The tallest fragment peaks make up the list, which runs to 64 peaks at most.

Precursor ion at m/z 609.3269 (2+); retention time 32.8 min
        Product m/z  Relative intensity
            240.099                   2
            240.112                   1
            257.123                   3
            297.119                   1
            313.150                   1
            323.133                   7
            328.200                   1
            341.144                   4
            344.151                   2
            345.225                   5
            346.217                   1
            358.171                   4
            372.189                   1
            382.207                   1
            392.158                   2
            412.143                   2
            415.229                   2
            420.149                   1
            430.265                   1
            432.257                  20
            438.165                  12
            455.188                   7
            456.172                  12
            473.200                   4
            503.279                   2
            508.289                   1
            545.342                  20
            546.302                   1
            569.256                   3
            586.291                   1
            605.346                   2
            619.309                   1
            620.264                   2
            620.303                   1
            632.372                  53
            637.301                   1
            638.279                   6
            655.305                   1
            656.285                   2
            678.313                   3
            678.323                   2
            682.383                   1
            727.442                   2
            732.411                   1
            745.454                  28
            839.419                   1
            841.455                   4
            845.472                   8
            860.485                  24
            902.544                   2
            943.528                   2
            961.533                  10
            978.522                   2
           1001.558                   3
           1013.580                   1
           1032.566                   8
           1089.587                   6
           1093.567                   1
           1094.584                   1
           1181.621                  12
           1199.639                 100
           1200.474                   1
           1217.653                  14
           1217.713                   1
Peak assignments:
b3-NH3	240.099
b3	257.123
y3-NH3	328.200
b4-NH3	341.144
y3	345.225
b4	358.171
y4-NH3	415.229
y4	432.257
b5-H2O	455.188
b5-NH3	456.172
b5	473.200
y5	545.342
b6-NH3	569.256
b6	586.291
y6	632.372
b7-H2O	655.305
b7-NH3	656.285
y7-H2O	727.442
y7	745.454
y8	860.485
y9-H2O	943.528
y9	961.533
y10	1032.566
y11	1089.587
prec	1217.653
Best candidate: QGATDLSLSGIR, 99%
Explained intensity: 54%
Bond coverage: 9 of 11
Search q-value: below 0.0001
Protein match: Cytochrome c family protein (CCNA_00593, A0A0H3C5U3)
Taxon: Caulobacter vibrioides
Precursor neutral mass: 1216.639 Da
Residues whose order the peaks leave open: G10-R12

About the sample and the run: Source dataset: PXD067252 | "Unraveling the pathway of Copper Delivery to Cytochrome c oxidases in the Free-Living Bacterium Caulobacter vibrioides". Biological source: Caulobacter vibrioides NA1000. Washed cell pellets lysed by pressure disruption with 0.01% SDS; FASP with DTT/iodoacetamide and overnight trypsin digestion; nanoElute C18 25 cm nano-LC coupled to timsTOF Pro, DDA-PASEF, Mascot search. Experimental condition: strain: NA1000; material: whole cells. Proteolysis was carried out with trypsin. For these measurements the instrument was timsTOF Pro.